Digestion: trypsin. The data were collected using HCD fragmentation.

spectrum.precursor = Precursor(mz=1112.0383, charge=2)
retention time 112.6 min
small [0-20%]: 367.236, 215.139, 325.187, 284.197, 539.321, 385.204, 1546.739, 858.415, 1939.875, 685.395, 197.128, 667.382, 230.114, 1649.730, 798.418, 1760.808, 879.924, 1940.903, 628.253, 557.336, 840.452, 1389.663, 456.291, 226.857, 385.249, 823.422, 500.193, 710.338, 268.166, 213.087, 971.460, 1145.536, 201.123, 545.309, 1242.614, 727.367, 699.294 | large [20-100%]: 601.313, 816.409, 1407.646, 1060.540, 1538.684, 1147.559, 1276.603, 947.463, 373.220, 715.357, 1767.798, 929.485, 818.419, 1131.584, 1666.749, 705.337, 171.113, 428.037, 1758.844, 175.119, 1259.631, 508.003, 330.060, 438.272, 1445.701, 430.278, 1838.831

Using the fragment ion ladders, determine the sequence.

Precursor record: m/z 1112.0383 | charge 2+ | neutral mass 2222.062 Da.

The y series goes from the C-terminus, and its starting value is water plus a proton (19.018):
y1 175.119: +156.101 = R
y3 373.220: +198.101 = a gap that may be P + T (this step gives no order)
y5 601.313: +228.093 = a gap that may be D + L/I, or E + V, or M + P, or N + N (this step gives no order)
y6 715.357: +114.044 = N
y7 816.409: +101.052 = T
y8 929.485: +113.076 = L/I
y9 1060.540: +131.055 = M
y10 1147.559: +87.019 = S
y11 1276.603: +129.044 = E
y13 1538.684: +262.081 = a gap that may be D + F, or D + M(+15.99), or M + M (this step gives no order)
y14 1666.749: +128.065 = Q
y15 1767.798: +101.049 = T
y16 1838.831: +71.033 = A
y17 1939.875: +101.044 = T
From the final y ion to the whole peptide (MH+): 283.19 = a stretch that the mass alone does not identify

b ladder, starting at 1.007 for a proton, read from the N-terminus:
b2 171.113: +170.106 = a gap that may be A + V, or G + L/I (this step gives no order)
b3 284.197: +113.084 = L/I
b4 385.249: +101.052 = T
b6 557.336: +172.087 = a gap that may be A + T (this step gives no order)
b7 685.395: +128.059 = Q
b9 947.463: +262.068 = a gap that may be D + M(+15.99), or M + M (this step gives no order)

Partial sequence: <gap 170.106>LTATQ<gap 262.068>ESMLTN<gap 228.093><gap 198.101>R. Read L as L or I.

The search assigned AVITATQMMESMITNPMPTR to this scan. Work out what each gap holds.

Gap 170.106 -> AV (170.106)
Gap 262.068 -> MM (262.081)
Gap 228.093 -> PM (228.093)
Gap 198.101 -> PT (198.100)
Calculated mass 2222.057 Da; observed 2222.062 Da.

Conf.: 0.99
Labelled peaks: 171.113 b2+, 175.119 y1+, 197.128 IT-H2O internal, 215.139 IT internal, 230.114 TQ internal, 284.197 b3+, 367.236 b4-H2O+, 373.220 y3+, 385.249 b4+, 438.272 b5-H2O+, 539.321 b6-H2O+, 557.336 b6+, 601.313 y5+, 667.382 b7-H2O+, 685.395 b7+, 715.357 y6+, 798.418 b8-H2O+, 816.409 y7+, 929.485 y8+, 947.463 b9+, 1060.540 y9+, 1145.536 b11-H2O+, 1147.559 y10+, 1276.603 y11+, 1389.663 b13-H2O+, 1538.684 y13+, 1649.730 y14-NH3+, 1666.749 y14+, 1767.798 y15+, 1838.831 y16+, 1939.875 y17+